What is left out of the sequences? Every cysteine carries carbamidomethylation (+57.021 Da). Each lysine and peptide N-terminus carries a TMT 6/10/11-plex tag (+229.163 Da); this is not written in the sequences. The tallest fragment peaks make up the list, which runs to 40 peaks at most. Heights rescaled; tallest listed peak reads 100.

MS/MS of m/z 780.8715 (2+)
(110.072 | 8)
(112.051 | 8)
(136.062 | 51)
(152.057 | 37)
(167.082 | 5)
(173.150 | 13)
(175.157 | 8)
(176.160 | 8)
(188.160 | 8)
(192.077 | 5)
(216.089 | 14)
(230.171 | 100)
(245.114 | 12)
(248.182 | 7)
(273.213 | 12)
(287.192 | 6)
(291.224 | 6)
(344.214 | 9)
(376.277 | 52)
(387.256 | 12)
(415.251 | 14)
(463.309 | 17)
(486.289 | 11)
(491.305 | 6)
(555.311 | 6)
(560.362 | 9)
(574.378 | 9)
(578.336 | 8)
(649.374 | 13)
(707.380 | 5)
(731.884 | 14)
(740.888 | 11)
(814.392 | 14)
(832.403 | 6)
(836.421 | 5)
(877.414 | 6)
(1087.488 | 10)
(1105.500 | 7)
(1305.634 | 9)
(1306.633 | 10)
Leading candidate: GGAAS[Phospho]GSDSADK (leaning, 70%); alternatively GGAASGS[Phospho]DSADK (doubtful, 30%)
These differ only in where the modification sits.
From protein: Peptidyl-prolyl cis-trans isomerase NIMA-interacting 4 (Pin4, Q9CWW6); Position in protein: 15-26; Observed mass: 1559.728 Da
Matched peaks, taking the likeliest candidate:
ion	m/z
whole tag	230.171
y1	376.277
precursor-H3PO4++	731.884
b8-H3PO4	814.392
b3	415.251
y4	649.374
a3	387.256
b4	486.289
b11-H3PO4	1087.488
b2	344.214
b1	287.192
b5-H3PO4	555.311
y2	491.305

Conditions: This one is from Mus musculus. The sample: strain: C57BL/6J; material: pancreatic islets.